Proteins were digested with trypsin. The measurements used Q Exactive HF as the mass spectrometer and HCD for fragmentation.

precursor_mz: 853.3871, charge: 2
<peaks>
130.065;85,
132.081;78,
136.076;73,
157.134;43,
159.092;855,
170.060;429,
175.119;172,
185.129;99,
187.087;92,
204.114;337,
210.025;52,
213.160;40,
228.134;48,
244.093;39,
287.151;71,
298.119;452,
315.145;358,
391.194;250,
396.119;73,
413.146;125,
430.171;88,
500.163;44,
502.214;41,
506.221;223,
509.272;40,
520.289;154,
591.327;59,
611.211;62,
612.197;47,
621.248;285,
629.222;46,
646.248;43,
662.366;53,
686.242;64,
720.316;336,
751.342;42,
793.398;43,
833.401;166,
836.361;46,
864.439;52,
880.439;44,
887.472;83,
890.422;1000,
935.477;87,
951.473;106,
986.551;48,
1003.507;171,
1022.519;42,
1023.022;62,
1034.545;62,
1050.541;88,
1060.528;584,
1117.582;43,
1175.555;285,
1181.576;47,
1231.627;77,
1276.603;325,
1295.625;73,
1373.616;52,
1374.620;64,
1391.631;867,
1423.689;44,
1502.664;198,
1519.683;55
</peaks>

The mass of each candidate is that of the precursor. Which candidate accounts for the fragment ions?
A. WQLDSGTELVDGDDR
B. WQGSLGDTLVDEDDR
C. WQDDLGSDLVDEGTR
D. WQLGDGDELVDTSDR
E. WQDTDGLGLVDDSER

Answer: E

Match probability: 0.99
What each peak is: y(8) = 890.422, y(13) = 1391.631, immonium W = 159.092, y(10) = 1060.528, b(2)-NH3 = 298.119, b(2) = 315.145, y(6) = 720.316, y(12) = 1276.603, y(5) = 621.248, y(11) = 1175.555, y(3) = 391.194, y(4) = 506.221, y(14)-NH3 = 1502.664, y(1) = 175.119, y(9) = 1003.507, y(7) = 833.401, b(3)-NH3 = 413.146, b(3) = 430.171, a(2) = 287.151, y(13)-H2O M+1 = 1374.620, b(6)-NH3 = 686.242, y(14) = 1519.683, y(13)-H2O = 1373.616, internal GLG = 228.134, b(5)-NH3 = 629.222, b(5) = 646.248, y(14)-H2O++ = 751.342, internal LV = 213.160, internal QD = 244.093
Looks chimeric with: ALVQNM(ox)VAAMAAPTFR (2+), giving b(2) = 185.129, y(4) = 520.289, y(5) = 591.327, y(6) = 662.366, y(7) = 793.398, y(8) = 864.439, y(9) = 935.477, y(10) = 1034.545, y(11) = 1181.576, y(12) = 1295.625, y(13) = 1423.689